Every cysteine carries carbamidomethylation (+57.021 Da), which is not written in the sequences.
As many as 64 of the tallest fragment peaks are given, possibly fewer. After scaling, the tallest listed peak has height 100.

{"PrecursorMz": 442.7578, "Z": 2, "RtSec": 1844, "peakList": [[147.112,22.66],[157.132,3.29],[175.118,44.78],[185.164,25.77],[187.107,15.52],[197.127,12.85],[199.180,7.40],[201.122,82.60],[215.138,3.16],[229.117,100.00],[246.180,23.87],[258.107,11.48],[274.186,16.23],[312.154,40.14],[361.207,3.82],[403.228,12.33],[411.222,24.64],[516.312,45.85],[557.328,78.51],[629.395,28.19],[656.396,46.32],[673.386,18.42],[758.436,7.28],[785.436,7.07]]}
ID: VEVPVN(deam)VK
Estimated probability: 98%
PTMs: deamidation on N6
Molecular formula: C40H69N9O13
Explained intensity: 65%
Bond coverage: 6 of 7
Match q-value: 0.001
Matched peaks:
b2: 229.117
a2: 201.122
y5: 557.328
y6: 656.396
int PVN(deam): 312.154
int VPVN(deam): 411.222
y2: 246.180
y1: 147.112
int VP: 197.127
y7: 785.436
y3: 361.207

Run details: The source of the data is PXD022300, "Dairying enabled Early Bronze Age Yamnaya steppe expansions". Recorded for this sample: organism: Homo sapiens; material: dental calculus (ancient). Digestion was done with trypsin. Instrument: Q Exactive HF.